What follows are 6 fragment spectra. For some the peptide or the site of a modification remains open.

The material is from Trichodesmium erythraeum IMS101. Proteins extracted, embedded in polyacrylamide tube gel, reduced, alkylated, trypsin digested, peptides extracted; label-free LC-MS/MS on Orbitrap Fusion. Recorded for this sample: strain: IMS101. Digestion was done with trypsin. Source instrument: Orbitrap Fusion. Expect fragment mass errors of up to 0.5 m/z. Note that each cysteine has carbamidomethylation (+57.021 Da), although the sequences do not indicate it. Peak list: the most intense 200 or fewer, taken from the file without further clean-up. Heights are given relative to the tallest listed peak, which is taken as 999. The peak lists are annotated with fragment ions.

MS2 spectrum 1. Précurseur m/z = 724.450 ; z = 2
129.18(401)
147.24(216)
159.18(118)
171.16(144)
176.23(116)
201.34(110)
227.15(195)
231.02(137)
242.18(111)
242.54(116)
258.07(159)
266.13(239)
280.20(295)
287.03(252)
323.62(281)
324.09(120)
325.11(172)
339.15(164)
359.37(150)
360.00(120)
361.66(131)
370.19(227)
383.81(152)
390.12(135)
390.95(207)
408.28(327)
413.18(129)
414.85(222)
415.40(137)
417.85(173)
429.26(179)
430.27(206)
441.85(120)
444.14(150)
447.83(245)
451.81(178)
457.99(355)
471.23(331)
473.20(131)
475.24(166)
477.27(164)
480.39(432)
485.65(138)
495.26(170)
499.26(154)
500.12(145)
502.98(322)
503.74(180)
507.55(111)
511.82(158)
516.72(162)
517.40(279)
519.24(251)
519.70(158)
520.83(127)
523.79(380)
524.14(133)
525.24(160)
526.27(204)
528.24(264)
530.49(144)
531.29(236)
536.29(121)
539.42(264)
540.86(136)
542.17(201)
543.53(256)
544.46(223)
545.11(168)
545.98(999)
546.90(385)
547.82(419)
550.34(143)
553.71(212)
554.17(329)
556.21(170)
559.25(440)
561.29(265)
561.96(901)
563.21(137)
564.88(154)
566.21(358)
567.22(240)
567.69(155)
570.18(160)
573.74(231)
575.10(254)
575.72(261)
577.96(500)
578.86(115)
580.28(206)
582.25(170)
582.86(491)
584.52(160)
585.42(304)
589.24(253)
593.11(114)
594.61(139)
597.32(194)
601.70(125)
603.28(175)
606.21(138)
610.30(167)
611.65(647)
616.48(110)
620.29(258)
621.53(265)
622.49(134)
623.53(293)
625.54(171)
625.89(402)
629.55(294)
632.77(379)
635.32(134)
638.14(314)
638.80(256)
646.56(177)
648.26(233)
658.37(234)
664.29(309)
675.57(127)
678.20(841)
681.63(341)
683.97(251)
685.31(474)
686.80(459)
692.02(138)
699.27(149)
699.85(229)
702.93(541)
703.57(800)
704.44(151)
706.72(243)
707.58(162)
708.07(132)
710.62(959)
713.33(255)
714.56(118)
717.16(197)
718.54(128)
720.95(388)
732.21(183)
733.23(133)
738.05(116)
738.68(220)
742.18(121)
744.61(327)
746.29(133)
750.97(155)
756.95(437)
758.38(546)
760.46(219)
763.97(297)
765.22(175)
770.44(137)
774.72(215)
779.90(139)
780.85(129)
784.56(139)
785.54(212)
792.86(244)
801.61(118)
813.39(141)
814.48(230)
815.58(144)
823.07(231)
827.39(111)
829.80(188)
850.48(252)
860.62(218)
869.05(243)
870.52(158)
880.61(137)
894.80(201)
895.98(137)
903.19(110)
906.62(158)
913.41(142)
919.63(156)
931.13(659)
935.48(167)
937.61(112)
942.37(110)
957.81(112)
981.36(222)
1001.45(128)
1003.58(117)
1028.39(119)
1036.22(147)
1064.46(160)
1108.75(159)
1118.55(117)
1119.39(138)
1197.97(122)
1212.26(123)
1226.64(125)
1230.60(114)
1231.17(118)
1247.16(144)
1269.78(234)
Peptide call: not identified

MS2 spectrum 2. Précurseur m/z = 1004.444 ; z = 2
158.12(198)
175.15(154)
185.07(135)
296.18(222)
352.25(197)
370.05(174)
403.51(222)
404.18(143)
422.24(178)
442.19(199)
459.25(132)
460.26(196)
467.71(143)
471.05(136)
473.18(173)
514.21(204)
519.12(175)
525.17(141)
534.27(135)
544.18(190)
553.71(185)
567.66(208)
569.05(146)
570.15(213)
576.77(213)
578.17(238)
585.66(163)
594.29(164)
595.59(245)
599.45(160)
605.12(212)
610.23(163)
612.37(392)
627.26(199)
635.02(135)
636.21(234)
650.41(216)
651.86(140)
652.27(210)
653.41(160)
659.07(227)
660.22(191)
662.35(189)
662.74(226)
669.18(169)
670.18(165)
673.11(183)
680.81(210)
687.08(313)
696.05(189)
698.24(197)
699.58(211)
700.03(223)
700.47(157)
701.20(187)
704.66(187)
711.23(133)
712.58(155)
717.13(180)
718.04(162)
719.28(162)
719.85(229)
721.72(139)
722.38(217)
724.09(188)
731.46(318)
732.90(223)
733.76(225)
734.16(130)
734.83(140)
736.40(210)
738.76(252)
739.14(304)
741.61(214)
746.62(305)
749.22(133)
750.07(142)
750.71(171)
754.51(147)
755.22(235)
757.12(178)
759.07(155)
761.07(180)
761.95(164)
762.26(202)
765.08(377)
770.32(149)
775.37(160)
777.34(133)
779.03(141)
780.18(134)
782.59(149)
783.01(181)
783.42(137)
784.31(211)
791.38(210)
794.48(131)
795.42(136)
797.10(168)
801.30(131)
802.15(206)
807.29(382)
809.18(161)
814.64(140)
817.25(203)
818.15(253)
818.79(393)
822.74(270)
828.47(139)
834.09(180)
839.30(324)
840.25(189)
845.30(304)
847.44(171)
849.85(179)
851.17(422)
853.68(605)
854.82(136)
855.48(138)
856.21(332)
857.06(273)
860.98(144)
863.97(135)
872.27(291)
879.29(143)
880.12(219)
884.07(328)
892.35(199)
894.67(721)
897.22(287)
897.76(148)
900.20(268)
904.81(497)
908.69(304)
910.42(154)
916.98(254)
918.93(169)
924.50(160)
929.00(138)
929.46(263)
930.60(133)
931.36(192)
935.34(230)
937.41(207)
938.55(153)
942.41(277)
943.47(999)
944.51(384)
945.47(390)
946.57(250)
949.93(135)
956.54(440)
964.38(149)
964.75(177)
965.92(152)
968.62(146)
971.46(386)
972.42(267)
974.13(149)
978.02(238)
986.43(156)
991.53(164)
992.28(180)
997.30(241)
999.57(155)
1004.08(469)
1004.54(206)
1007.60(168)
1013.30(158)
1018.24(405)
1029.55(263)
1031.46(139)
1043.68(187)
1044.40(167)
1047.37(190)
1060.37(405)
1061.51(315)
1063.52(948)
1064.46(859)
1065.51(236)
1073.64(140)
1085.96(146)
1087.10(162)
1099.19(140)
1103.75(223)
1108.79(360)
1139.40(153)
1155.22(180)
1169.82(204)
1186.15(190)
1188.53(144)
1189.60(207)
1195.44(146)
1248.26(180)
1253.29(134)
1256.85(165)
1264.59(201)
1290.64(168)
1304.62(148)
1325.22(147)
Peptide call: unknown

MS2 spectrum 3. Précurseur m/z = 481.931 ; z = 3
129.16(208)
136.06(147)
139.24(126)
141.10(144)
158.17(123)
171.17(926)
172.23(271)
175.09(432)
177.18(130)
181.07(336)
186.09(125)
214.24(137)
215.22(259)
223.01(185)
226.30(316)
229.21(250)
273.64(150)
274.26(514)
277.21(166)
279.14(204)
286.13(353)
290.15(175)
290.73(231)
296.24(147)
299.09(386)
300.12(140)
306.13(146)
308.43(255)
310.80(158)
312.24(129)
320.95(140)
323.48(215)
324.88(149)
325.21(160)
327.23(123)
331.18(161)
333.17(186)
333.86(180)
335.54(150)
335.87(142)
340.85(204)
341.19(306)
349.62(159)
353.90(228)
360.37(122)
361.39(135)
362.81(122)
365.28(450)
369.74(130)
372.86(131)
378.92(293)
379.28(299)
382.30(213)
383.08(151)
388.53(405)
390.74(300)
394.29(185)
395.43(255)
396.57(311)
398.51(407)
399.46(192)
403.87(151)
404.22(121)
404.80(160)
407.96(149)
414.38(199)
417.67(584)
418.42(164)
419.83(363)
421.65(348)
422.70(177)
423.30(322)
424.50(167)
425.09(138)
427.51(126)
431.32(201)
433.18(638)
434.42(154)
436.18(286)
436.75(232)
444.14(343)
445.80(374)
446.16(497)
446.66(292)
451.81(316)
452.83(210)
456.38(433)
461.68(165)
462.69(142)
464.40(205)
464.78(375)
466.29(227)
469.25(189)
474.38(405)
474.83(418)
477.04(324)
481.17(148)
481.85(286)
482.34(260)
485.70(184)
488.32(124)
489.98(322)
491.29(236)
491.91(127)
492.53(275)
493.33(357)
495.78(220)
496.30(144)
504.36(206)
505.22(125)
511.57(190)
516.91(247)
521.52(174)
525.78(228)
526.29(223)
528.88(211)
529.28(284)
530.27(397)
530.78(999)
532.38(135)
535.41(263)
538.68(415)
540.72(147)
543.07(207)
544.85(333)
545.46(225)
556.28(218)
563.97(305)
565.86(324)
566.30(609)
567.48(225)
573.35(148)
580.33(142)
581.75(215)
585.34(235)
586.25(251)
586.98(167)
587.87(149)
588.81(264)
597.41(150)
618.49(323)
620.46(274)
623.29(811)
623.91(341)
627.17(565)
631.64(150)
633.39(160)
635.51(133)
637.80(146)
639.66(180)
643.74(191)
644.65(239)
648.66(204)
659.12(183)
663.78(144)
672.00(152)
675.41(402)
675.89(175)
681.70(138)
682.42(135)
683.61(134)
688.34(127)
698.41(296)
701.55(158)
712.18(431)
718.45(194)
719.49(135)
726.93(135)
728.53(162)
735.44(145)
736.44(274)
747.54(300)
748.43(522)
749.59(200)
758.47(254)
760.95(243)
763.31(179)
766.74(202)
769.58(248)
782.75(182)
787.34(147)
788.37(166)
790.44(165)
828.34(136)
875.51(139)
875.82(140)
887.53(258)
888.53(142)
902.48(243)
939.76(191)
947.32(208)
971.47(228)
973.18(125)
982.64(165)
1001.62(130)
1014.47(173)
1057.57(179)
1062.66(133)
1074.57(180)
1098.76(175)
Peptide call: no confident match

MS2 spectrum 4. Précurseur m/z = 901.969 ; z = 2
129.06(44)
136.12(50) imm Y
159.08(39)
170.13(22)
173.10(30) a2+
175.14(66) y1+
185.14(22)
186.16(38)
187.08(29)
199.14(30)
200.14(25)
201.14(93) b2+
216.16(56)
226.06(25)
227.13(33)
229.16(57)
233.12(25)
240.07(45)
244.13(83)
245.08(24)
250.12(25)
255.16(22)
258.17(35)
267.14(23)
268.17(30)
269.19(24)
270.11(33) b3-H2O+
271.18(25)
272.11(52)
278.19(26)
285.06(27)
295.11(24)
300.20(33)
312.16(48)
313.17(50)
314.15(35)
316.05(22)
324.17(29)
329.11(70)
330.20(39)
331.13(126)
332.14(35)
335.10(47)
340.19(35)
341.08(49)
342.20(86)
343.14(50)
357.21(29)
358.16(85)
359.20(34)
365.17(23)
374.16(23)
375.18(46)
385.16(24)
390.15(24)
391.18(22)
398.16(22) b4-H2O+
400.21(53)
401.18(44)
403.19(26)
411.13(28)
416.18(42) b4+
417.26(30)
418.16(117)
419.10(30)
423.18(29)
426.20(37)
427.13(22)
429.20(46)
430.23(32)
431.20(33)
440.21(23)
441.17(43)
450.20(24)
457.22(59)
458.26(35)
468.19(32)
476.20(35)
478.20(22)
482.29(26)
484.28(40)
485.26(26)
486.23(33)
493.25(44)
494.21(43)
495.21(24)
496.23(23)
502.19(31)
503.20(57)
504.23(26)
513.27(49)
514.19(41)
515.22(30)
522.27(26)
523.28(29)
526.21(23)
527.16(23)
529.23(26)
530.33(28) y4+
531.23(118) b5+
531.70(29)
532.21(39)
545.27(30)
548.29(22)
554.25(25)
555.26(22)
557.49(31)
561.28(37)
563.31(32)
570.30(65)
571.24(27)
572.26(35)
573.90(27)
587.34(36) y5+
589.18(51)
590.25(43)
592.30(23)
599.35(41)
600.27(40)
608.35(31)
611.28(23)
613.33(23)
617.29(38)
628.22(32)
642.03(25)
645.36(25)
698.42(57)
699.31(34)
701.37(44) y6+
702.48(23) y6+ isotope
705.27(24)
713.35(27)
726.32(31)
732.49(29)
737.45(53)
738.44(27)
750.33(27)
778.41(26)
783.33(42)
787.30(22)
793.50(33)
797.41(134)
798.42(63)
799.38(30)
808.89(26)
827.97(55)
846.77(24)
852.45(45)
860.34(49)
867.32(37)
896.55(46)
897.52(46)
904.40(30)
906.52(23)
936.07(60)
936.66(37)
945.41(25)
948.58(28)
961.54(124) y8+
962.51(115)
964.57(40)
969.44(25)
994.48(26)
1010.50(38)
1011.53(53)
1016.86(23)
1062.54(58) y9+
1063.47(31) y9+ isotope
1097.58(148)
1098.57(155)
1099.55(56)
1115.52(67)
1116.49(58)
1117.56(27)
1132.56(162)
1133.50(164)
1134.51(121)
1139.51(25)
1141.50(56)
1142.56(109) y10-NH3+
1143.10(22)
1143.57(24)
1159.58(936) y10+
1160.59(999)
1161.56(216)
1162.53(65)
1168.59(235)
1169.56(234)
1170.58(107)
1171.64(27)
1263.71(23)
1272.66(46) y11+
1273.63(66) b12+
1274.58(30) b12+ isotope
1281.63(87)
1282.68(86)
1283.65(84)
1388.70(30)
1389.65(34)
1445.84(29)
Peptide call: LSSQDIPTPYNGLLER - firm

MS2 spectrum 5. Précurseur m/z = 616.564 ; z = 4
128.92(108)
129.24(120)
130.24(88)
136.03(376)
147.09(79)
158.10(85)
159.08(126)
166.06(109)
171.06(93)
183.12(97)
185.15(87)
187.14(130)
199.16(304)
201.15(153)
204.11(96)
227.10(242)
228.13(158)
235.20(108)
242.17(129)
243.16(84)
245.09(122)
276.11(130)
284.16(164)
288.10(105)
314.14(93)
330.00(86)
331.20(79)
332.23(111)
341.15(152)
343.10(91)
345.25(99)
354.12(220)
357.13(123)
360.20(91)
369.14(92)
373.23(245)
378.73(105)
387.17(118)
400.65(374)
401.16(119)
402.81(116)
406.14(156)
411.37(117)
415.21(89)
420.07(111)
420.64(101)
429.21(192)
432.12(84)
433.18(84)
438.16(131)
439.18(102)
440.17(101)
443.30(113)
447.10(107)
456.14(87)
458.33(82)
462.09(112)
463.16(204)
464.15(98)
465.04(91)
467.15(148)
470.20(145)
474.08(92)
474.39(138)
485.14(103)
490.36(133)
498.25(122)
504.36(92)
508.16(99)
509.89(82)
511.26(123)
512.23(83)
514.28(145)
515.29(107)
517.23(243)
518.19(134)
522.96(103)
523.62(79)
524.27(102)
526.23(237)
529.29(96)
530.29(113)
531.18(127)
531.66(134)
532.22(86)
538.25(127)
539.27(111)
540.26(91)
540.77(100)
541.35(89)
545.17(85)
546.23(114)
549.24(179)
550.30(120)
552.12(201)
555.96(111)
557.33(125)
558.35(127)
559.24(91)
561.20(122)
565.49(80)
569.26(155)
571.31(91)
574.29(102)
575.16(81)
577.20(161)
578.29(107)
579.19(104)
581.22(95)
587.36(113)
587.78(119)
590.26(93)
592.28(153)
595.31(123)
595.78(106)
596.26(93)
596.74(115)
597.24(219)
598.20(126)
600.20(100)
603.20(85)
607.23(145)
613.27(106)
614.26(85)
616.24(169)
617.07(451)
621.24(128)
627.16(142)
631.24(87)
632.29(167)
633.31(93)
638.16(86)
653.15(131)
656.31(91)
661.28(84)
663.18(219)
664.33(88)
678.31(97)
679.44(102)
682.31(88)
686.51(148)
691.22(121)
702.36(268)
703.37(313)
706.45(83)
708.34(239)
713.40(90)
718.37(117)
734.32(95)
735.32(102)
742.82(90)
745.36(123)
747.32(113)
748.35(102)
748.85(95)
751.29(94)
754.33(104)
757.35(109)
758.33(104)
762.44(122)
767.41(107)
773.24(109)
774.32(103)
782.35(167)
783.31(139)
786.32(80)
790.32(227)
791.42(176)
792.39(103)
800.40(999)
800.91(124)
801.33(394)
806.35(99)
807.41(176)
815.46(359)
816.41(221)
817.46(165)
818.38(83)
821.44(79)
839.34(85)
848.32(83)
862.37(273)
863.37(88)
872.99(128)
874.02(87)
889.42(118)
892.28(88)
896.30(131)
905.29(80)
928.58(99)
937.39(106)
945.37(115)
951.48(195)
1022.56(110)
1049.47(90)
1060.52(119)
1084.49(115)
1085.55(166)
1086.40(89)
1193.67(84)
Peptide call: no confident match

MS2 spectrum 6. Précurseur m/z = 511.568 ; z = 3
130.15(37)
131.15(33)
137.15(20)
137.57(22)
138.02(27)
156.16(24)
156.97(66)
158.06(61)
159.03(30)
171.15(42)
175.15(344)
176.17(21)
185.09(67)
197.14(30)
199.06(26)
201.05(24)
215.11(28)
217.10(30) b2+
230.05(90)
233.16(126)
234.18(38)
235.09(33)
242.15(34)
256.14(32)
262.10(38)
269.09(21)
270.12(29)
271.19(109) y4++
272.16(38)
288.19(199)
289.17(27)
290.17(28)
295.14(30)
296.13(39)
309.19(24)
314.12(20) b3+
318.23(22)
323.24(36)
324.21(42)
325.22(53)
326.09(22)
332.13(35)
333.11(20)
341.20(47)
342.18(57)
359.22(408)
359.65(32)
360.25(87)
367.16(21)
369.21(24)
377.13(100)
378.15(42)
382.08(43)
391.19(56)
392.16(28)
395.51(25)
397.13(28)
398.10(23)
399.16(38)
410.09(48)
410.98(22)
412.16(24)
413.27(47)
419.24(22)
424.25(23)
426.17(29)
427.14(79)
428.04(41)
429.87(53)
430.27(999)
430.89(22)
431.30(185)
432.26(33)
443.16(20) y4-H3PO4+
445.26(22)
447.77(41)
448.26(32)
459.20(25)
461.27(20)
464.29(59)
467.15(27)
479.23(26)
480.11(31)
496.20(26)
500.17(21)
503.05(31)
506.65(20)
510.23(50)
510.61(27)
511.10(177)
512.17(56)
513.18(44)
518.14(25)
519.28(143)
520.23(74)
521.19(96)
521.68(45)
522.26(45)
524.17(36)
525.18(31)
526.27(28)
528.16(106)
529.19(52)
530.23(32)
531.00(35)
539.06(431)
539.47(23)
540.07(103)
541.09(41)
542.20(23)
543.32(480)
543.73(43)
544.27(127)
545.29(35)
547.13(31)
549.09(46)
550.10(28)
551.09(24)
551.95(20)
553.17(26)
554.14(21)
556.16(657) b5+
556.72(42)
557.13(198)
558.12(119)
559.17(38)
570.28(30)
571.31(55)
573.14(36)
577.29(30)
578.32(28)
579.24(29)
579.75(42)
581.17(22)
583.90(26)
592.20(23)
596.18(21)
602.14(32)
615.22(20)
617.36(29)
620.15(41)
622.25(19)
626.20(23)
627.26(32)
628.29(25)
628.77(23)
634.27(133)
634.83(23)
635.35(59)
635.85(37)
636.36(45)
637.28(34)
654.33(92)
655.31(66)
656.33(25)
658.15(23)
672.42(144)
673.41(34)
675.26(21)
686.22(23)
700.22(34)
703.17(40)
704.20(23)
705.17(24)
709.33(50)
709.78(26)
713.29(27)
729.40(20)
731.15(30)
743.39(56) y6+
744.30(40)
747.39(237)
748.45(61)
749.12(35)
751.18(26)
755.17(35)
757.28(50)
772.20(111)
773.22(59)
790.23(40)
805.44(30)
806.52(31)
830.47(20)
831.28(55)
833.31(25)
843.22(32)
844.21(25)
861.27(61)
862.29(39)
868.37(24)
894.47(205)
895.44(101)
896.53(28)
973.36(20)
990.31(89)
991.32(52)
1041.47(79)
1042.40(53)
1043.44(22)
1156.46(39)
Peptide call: DTPLEYATTIS[Phospho]NK - tentative